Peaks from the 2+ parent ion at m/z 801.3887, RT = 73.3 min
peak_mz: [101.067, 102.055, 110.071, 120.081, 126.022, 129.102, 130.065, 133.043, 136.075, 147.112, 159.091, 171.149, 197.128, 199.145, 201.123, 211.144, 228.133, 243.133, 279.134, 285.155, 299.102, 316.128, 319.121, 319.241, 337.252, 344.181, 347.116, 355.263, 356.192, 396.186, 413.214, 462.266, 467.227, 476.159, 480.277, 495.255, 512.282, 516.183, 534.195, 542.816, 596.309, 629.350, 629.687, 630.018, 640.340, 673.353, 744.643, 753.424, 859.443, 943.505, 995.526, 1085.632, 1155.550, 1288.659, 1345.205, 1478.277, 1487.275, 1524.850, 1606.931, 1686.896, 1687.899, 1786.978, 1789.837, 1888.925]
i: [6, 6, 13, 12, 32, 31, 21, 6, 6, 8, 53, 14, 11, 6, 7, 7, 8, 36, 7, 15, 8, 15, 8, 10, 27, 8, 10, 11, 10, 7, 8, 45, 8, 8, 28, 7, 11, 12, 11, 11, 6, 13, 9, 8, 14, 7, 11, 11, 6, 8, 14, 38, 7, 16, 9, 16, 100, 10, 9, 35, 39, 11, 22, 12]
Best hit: VGQAGVQIGNAC(+57.02)WEL (99%)
Modified residues: carbamidomethylation on C12
Error: -2.5 ppm
Backbone bonds with an ion: 8 of 14
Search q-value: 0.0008
Fragment assignments: b3 (285.155), b4 (356.192), b5 (413.214), b6 (512.282), b7 (640.340), b8 (753.424), b11 (995.526), b12 (1155.550), y2-H2O (243.133), b5-NH3 (396.186), b6-NH3 (495.255), a2 (129.102), AGV internal (228.133), C(+57.02)WE internal (476.159), immonium E (102.055), immonium C(cam) (133.043), immonium W (159.091)

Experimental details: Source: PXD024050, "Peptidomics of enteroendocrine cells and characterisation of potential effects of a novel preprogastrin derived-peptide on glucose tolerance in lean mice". The analysed material came from Mus musculus. The spectra come from peptides that were not subjected to protease digestion. The spectra were recorded on Q Exactive.